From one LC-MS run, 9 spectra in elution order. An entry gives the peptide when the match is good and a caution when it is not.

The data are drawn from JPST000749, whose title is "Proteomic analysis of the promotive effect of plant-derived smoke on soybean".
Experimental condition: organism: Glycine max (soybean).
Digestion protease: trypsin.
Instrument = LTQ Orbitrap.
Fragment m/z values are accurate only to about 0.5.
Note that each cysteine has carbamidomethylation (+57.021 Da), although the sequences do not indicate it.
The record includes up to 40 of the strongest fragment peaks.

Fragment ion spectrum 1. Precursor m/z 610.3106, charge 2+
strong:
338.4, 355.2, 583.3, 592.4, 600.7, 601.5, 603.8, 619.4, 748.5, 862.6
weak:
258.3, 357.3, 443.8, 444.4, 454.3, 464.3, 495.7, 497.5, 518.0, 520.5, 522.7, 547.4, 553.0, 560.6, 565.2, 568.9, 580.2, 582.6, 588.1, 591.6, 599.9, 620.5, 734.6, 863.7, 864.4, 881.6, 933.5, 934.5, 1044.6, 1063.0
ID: VGEANEPAIYR picked at isotope +1 (99%)
PTMs: none
Peak annotations:
- a3, 258.3
- y2, 338.4
- b4, 357.3
- b5-NH3, 454.3
- y10^2, 560.6
- b6-NH3, 583.3
- parent-H2O^2, 600.7
- y5, 619.4
- y5 isotope, 620.5
- y6, 748.5
- y7, 862.6
- b9-NH3, 864.4
- b9, 881.6
- y8, 933.5
- y8 isotope, 934.5
- b10, 1044.6

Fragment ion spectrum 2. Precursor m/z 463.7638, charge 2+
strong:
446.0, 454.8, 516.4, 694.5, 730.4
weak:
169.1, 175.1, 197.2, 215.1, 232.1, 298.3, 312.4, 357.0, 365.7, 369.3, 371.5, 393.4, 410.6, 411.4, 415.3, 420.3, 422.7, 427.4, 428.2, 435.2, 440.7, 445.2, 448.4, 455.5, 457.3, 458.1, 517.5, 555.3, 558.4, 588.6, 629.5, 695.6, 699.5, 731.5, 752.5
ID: PVTIFGHR (99%)
PTMs: none
Peak annotations:
- a2, 169.1
- y1, 175.1
- b2, 197.2
- b3, 298.3
- y2, 312.4
- y6^2, 365.7
- y3, 369.3
- b4-H2O, 393.4
- y7^2, 415.3
- parent-H2O^2, 454.8
- y4, 516.4
- y4 isotope, 517.5
- b5, 558.4
- y5, 629.5
- y6, 730.4
- y6 isotope, 731.5
- b7, 752.5

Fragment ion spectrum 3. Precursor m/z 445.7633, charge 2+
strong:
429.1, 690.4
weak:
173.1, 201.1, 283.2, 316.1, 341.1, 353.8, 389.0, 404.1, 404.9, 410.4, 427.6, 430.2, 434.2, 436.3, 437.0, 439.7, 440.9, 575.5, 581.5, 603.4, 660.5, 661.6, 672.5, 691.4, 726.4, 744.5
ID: TVDTTLLK (65%)
Peak annotations:
- a2, 173.1
- b2, 201.1
- parent-H2O^2, 437.0
- y5, 575.5
- y6, 690.4
- y6 isotope, 691.4
- b7, 744.5

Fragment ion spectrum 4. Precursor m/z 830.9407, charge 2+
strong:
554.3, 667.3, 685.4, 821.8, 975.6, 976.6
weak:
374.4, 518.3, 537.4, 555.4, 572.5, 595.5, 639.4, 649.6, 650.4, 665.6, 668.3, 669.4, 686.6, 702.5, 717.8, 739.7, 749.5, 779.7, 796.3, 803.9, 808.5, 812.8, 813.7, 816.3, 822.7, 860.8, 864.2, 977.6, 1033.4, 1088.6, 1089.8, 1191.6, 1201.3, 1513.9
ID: EAGSNLLPVNFNGLSK picked at isotope +1 (90%)
PTMs: none
Peak annotations:
- y5, 518.3
- b6-H2O, 554.3
- b6, 572.5
- y6, 665.6
- b7-H2O, 667.3
- b7, 685.4
- b7 isotope, 686.6
- y7, 779.7
- parent-H2O^2, 821.8
- y9, 975.6
- y9 isotope, 976.6
- y10, 1088.6
- y10 isotope, 1089.8

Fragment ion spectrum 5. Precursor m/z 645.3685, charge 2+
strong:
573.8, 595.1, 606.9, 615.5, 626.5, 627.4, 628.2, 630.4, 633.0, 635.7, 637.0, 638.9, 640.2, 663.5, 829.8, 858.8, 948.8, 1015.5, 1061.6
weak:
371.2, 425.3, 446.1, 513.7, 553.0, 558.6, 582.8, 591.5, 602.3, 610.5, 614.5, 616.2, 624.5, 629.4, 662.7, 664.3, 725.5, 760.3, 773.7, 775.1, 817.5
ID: VQIGDLFLEVR picked at isotope +1 (99%)
PTMs: none
Peak annotations:
- b6, 626.5
- parent-H2O^2, 635.7
- y5, 663.5
- y8, 948.8
- b9, 1015.5
- y9, 1061.6

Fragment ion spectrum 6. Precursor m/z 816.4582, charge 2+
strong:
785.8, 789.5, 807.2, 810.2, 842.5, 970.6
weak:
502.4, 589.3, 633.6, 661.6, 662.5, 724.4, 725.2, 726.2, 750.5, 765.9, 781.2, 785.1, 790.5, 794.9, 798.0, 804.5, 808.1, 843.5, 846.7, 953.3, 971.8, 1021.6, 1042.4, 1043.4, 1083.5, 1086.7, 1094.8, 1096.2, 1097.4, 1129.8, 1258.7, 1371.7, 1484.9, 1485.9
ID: LAYEALQGPVSELLK picked at isotope +1 (99%)
PTMs: none
Peak annotations:
- y4, 502.4
- y5, 589.3
- b6, 661.6
- b6 isotope, 662.5
- y14-H2O^2, 750.5
- y7, 785.8
- b7, 789.5
- b7 isotope, 790.5
- parent-H2O^2, 807.2
- y8, 842.5
- y8 isotope, 843.5
- b8, 846.7
- y9, 970.6
- y9 isotope, 971.8
- b10, 1042.4
- y10, 1083.5
- b11, 1129.8
- b12, 1258.7
- b13, 1371.7
- b14, 1484.9
- b14 isotope, 1485.9

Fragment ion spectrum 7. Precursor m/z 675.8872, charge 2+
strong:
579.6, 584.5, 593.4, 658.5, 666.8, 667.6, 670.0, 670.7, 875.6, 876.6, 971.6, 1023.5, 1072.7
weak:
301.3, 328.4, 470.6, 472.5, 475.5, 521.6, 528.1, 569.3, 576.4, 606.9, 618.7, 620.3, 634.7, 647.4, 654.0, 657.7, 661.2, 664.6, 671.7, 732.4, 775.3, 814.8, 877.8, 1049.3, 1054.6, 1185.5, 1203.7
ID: TLLFGDKPVTIF (99%)
PTMs: none
Peak annotations:
- b3, 328.4
- b4, 475.5
- y5, 576.4
- b11^2, 593.4
- b6, 647.4
- parent-H2O^2, 666.8
- b7, 775.3
- y8, 876.6
- y8 isotope, 877.8
- b9, 971.6
- y9, 1023.5
- b10-H2O, 1054.6
- b10, 1072.7

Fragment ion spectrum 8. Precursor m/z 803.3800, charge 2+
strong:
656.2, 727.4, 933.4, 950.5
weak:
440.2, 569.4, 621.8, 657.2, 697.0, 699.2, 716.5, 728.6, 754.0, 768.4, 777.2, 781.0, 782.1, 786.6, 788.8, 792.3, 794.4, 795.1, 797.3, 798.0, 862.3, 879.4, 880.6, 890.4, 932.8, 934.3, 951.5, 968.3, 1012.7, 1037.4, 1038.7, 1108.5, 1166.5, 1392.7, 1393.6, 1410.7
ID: NVLLEFYAPWCGH (99%)
PTMs: only the fixed ones
Peak annotations:
- b4, 440.2
- b5, 569.4
- y5, 656.2
- y5 isotope, 657.2
- y11^2, 697.0
- b6, 716.5
- y6, 727.4
- y6 isotope, 728.6
- parent-H2O^2, 794.4
- b7-NH3, 862.3
- b7, 879.4
- b7 isotope, 880.6
- y7, 890.4
- b8-NH3, 933.4
- b8-NH3 isotope, 934.3
- b8, 950.5
- b8 isotope, 951.5
- y8, 1037.4
- y9, 1166.5
- y11, 1392.7
- b11, 1393.6

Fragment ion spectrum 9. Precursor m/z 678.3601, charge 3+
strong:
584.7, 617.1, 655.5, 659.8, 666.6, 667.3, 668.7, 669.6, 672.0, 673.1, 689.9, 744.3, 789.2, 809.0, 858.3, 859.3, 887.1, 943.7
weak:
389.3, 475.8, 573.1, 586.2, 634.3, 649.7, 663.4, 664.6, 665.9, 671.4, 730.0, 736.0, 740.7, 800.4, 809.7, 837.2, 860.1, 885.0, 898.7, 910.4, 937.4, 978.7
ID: DELLEAAGEVFANVASGVLK picked at isotope +1 (55%)
Peak annotations:
- y12^2, 617.1
- b13-H2O^2 or b6, 671.4
- parent-H2O^3, 672.0
- b14^2, 730.0
- b16^2, 809.0
- b17^2, 837.2
- y9, 858.3
- b18^2, 887.1